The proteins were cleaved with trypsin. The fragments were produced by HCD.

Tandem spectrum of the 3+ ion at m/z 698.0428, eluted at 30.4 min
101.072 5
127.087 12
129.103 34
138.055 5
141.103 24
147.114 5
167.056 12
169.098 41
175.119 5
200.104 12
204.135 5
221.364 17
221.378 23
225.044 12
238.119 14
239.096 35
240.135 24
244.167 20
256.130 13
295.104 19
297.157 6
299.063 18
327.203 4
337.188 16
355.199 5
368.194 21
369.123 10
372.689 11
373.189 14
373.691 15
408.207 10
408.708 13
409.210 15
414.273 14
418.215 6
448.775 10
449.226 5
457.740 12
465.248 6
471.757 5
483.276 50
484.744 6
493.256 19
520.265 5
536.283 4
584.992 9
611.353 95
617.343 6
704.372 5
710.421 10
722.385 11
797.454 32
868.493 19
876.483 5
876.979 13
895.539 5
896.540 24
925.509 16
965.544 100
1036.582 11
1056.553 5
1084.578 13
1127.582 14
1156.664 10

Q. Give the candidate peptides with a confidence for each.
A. [Carbamyl]-AKDQTKAQAAAPASVPAQAPK, 98%

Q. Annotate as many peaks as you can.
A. y1 +K (147.114), y2 +P (244.167), y6 (611.353), y7 +V (710.421), y8 +S (797.454), y9 +A (868.493), y10 +P (965.544), y10(2+) (483.276), y11 +A (1036.582), b8(2+) (457.740), b9(2+) +A (493.256), b10 +A (1056.553), b11 +A (1127.582), y1-H2O (129.103), b8-NH3(2+) (449.226), b9-NH3(2+) (484.744), b10-NH3(2+) (520.265), int(AP-CO) (141.103), int(AP) (169.098), int(AQ) (200.104), int(PAS-H2O) (238.119), int(AAP) (240.135), int(PAS) (256.130), int(PAQ) (297.157), int(PASV) (355.199), int(PAQA) (368.194), int(PAQAP) (465.248), Imm-Q (101.072)